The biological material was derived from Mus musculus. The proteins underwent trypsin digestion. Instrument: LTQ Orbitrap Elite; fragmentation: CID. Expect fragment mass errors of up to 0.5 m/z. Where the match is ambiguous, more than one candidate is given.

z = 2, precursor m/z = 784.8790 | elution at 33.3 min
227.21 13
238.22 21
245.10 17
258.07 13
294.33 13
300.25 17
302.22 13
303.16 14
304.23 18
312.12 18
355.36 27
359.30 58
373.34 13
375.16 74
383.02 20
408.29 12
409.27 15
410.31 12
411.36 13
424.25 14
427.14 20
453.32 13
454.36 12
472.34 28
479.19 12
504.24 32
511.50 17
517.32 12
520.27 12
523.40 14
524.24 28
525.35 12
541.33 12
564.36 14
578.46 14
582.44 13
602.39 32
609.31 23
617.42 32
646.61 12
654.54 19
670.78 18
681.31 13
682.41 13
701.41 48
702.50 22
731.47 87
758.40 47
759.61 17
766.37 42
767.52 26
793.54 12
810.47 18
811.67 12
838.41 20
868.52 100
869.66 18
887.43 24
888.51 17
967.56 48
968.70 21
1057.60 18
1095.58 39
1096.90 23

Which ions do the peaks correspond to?
y3 +SLR at 375.16, y4 +E at 504.24, y5 +I at 617.42, y6 +N at 731.47, y7 +H at 868.52, y8 +V at 967.56, y10 +GA at 1095.58, b6 at 602.39, b7 +V at 701.41, b8 +H at 838.41, b7 iso1 at 702.50, y7 iso1 at 869.66, y8 iso1 at 968.70

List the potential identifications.
NDPM(+15.99)GAVHNIESLR
Confidence: confident

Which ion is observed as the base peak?
m/z 868.52 is labelled y7, which refers to the last 7 residues (HNIESLR), charge 1+.